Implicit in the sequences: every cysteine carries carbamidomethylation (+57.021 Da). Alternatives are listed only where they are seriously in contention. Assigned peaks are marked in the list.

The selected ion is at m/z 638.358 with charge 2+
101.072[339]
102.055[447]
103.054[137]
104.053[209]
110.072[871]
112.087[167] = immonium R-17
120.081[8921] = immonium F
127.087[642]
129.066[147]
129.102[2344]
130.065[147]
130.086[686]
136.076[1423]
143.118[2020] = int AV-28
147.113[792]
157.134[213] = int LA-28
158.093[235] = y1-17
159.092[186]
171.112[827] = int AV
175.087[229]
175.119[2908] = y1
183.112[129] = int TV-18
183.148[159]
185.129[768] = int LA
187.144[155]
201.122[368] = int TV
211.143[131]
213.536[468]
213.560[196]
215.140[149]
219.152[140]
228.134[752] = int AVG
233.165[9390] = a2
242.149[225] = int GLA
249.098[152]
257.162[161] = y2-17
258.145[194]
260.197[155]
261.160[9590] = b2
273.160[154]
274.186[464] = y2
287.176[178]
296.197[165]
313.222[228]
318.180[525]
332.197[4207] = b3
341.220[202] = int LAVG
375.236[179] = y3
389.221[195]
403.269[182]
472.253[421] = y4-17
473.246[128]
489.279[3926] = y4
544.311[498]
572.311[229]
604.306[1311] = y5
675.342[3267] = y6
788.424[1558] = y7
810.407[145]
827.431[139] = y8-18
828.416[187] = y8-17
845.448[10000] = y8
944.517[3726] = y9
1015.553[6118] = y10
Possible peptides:
1. FLAVGLADNTVR, firm
Elemental formula: C57H94N16O17
Calculated monoisotopic mass: 1274.6983 Da
Explained intensity: 85%
Bonds covered: 10 of 11
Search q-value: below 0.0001
Protein match: Splicing factor 3B subunit 3 (DPMN_172961, A0A9D4IF30)
Location: 604-615
Stretches of unproven order: F1-L2

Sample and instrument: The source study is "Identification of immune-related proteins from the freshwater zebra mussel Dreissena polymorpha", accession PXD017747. Species: Dreissena polymorpha. Hemolymph centrifuged into hemocytes (Tri-reagent extraction) and plasma (acetone precipitation); short SDS-PAGE migration, single band, trypsin digestion; nanoLC C18 90 min gradient, Q Exactive HF data-dependent Top20, spectral counting. Digestion of the proteins employed trypsin. Spectrometer: Q Exactive HF.